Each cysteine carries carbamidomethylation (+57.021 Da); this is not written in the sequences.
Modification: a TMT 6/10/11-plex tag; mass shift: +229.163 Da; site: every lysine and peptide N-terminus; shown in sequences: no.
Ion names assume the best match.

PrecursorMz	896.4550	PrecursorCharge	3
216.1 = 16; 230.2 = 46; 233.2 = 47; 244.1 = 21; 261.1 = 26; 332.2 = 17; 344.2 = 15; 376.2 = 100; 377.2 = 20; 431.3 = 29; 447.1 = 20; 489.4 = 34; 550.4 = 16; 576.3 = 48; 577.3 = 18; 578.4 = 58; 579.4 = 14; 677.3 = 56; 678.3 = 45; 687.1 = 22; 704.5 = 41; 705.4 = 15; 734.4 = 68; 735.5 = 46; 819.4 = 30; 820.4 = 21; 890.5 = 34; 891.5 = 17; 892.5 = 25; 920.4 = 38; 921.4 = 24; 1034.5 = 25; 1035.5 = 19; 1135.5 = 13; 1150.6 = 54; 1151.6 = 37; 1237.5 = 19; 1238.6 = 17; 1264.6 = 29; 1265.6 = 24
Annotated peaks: y(1) = 376.2, y(2) = 489.4, y(3) = 576.3, y(4) = 704.5, y(5) = 819.4, y(6) = 890.5, y(8) = 1150.6, y(9) = 1237.5, b(1) = 344.2, b(2) = 431.3, b(2)^2+ = 216.1, b(3) = 578.4, b(4) = 677.3, b(5) = 734.4, b(6) = 920.4, b(7) = 1034.5, b(8) = 1135.5, b(9) = 1264.6, a(3) = 550.4, a(6) = 892.5, y(1) 13C = 377.2, y(3) 13C = 577.3, b(3) 13C = 579.4, y(4) 13C = 705.4, y(5) 13C = 820.4, y(6) 13C = 891.5, b(6) 13C = 921.4, b(7) 13C = 1035.5, y(8) 13C = 1151.6, y(9) 13C = 1238.6, b(9) 13C = 1265.6
First choice: NSFVGWNTEWSPYADQSIK
Match confidence: 99%
Mods: only the fixed ones
Chemical formula: C118[13C]8H181N27[15N]2O36
Backbone bonds with an ion: 17 of 18
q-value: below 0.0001
Protein match: Angiotensin-converting enzyme 2 (Ace2, Q8R0I0)
Location: 601-619
Species: Mus musculus
Neutral mass: 2686.343 Da

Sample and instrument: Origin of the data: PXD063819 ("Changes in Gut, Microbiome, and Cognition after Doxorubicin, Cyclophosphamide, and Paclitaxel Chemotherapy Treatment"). Source organism: Mus musculus. Mice were treated with chemotherapy (doxorubicin, cyclophosphamide and paclitaxel) to relate intestinal inflammation, gut microbiome changes and cognitive changes. Proteins were quantified in one TMT multiplex combining treated and control samples, split into basic-pH super-fractions. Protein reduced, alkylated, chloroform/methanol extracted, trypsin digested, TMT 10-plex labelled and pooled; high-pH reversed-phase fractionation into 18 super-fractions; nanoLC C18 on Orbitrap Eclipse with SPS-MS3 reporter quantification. The digestion used trypsin. Run on Orbitrap Eclipse. Fragment m/z values are accurate only to about 0.5.